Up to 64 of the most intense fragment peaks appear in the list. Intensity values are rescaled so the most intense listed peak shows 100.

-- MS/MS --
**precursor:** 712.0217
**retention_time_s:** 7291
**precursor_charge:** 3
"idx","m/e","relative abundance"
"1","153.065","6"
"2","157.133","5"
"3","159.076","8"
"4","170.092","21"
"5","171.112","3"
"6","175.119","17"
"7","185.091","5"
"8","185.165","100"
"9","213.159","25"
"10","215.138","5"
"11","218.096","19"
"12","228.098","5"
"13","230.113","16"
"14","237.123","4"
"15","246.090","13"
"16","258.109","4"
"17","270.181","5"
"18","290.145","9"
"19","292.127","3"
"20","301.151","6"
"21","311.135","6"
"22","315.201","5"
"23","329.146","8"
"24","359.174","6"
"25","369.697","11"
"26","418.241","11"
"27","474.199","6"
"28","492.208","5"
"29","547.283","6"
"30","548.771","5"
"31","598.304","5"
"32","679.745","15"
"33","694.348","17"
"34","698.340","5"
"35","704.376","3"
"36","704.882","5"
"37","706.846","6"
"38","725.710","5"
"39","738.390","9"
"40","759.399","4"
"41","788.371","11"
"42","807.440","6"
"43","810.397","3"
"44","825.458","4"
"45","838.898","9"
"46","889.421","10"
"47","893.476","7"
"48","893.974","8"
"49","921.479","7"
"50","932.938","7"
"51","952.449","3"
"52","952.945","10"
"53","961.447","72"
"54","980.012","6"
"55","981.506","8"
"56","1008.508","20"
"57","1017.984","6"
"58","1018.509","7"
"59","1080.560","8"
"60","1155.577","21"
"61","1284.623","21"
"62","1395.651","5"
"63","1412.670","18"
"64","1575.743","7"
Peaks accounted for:
  175.119 y1
  290.145 y2
  418.241 y3
  547.283 y4
  694.348 y5
  807.440 y6
  921.479 y7
  1008.508 y8
  1155.577 y9
  1284.623 y10
  1412.670 y11
  706.846 y11^2+
  1575.743 y12
  788.371 y12^2+
  838.898 y13^2+
  889.421 y14^2+
  932.938 y15^2+
  961.447 y16^2+
  1017.984 y17^2+
  213.159 b2
  270.181 b3
  1395.651 y11-NH3
  952.449 y16-H2O^2+
  185.165 a2
  171.112 internal IG
  230.113 internal QE-CO
  258.109 internal QE
  292.127 internal YQ
  492.208 internal QEFS
First choice: VIGSTTYQEFSNIFEKDR [confident, 99%]
Theoretical neutral mass: 2133.0378 Da; Bond coverage: 17 of 17; Observed mass: 2133.043 Da

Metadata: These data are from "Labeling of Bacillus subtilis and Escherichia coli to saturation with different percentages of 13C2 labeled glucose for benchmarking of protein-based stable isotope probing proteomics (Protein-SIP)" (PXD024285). Species listed for the study: Escherichia coli and Bacillus subtilis subsp. subtilis 6051-HGW. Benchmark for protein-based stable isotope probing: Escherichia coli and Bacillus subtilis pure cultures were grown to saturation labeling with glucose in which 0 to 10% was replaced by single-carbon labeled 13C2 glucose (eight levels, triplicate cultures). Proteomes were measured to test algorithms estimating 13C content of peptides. Sample details: strain: K12; material: cells; medium: M9 minimal medium with glucose; treatment: glucose-2-13C labeling; dose: 0% 13C2 glucose (natural abundance). Peptides were produced with trypsin as the protease. Acquisition details: instrument Q Exactive Plus, fragmentation HCD.